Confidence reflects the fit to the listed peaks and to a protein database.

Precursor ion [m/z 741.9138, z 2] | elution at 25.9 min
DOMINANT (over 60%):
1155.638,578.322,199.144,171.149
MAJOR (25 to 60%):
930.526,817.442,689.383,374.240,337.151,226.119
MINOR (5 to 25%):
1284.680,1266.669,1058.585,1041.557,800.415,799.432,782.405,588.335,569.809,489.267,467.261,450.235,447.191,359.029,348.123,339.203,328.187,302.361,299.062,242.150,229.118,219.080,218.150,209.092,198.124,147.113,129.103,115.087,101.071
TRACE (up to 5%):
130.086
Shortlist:
  VVQ(deam)PQLQTVDGVAK	99%
Modified residues: deamidation on Q3
Formula: C65H111N17O22
Theoretical neutral mass: 1481.8090 Da
Mass error: +2.8 ppm
Cleavages seen: 11 of 13
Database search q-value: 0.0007
Measured neutral mass: 1481.813 Da
Stretches of unproven order: G11-V12
Fragment annotation: y1+ (147.113), y2+ (218.150), y4+ (374.240), y5+ (489.267), y6+ (588.335), y7+ (689.383), y8+ (817.442), y9+ (930.526), y10+ (1058.585), y11+ (1155.638), y11++ (578.322), y12+ (1284.680), b2+ (199.144), b3+ (328.187), y1-H2O+ (129.103), y1-NH3+ (130.086), y8-H2O+ (799.432), y8-NH3+ (800.415), y10-NH3+ (1041.557), y11-NH3++ (569.809), y12-H2O+ (1266.669), a2+ (171.149), PQ-CO internal (198.124), PQ internal (226.119), VQ(deam) internal (229.118), QL internal (242.150), PQL internal (339.203), PQLQ internal (467.261), immonium Q (101.071)

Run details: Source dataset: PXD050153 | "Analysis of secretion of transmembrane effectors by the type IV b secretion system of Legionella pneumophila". The specimen is from Legionella pneumophila. Cleavage enzyme: trypsin. Fragmentation: HCD; instrument: Q Exactive.